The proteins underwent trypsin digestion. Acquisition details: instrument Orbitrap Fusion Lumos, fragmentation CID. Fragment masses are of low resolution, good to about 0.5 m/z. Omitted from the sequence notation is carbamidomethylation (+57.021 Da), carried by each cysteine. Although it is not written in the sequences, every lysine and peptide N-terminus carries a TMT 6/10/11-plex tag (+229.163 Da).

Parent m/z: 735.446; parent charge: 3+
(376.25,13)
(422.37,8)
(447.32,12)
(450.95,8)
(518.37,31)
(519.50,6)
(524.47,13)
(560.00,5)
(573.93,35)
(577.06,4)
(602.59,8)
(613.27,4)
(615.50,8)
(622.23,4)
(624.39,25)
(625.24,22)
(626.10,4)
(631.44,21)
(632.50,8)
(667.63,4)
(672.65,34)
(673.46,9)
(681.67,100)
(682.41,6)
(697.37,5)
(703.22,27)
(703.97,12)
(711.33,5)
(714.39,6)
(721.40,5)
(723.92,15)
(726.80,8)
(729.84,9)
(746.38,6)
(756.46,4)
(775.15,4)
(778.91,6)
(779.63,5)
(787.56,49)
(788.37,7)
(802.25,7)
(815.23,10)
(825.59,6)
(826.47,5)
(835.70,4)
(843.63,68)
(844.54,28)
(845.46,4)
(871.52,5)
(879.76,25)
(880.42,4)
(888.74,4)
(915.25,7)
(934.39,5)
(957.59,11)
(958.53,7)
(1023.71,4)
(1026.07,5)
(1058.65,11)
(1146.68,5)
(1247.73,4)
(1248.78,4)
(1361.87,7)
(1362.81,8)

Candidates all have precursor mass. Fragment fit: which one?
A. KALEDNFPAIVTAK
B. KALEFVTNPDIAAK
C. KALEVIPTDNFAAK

Option B: KALEFVTNPDIAAK. Per candidate, the matched b and y ions number 6 for A, 21 for B and 8 for C.

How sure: 99%
Fragment ions: 376.25 (y1) | 422.37 (y6++) | 447.32 (y2) | 450.95 (b4++) | 518.37 (y3) | 519.50 (y3 isotope) | 524.47 (b5++) | 573.93 (b6++) | 615.50 (b7-H2O++) | 624.39 (b7++) | 631.44 (y4) | 632.50 (y4 isotope) | 672.65 (b8-H2O++) | 681.67 (b8++) | 746.38 (y5) | 787.56 (b10++) | 825.59 (y6-H2O) | 843.63 (y6) | 844.54 (y6 isotope) | 879.76 (b12++) | 915.25 (b13++) | 957.59 (y7) | 958.53 (y7 isotope) | 1058.65 (y8) | 1146.68 (b6) | 1247.73 (b7) | 1361.87 (b8)